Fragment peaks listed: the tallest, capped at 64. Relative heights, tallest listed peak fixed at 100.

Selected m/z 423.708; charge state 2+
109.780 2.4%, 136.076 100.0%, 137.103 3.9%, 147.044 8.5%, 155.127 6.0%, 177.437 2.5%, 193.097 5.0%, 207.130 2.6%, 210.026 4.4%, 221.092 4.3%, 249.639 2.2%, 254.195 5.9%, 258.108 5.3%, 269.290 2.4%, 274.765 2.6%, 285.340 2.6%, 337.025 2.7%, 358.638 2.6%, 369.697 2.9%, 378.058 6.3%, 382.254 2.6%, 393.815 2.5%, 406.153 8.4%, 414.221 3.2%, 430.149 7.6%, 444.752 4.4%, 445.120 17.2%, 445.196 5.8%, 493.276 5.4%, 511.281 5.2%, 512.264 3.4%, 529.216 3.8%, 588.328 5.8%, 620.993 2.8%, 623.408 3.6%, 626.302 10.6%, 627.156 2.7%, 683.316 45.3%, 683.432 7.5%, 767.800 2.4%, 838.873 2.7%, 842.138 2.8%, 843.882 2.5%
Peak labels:
136.08 → imm Y
155.13 → y1
254.20 → y2
258.11 → int EQ
193.10 → a2
221.09 → b2
382.25 → y3
Call: YGDEQVK[Label:13C(6)15N(2)], 90%
Modifications: a heavy SILAC label on K7 | Intensity explained: 39% | Species: Escherichia coli | Residues whose order the peaks leave open: Y1-G2, D3-E4

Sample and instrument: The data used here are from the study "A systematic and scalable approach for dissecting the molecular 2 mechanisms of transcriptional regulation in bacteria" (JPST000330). The sample is from Escherichia coli. SILAC-labelled E. coli lysates were enriched for proteins binding immobilised promoter DNA versus scrambled DNA, digested and analysed by LC-MS/MS on an LTQ Orbitrap Elite. Protease for the digest: trypsin. Run on LTQ Orbitrap Elite, fragmented with HCD.